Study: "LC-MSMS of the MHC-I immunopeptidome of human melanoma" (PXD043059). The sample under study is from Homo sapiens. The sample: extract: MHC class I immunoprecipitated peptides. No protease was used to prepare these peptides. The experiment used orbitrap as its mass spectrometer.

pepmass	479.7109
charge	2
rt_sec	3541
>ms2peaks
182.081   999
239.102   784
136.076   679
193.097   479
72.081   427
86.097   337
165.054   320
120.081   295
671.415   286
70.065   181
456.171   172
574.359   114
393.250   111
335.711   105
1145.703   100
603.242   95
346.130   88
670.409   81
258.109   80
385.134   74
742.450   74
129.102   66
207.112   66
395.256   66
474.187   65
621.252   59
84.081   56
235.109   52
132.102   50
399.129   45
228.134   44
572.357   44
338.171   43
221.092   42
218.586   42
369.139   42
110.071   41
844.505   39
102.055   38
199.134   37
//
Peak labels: 182.081: y1+ | 239.102: y2+ | 136.076: immonium Y | 72.081: immonium V | 120.081: immonium F | 603.242: b6-H2O+ | 258.109: int. EGA | 207.112: a2+ | 621.252: b6+ | 235.109: b2+ | 228.134: int. GAV | 338.171: y3+ | 221.092: y2-H2O+ | 102.055: immonium E
Assignment: FSEEGAVGY - 99%
PTMs: none
Mass error: -0.8 ppm
Matched intensity: 54%
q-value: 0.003
Protein match: Endoplasmic reticulum membrane sensor NFE2L1 (NFE2L1, Q14494)
Neutral mass: 957.407 Da
Residues the ladder does not order: F1-S2, E3-A6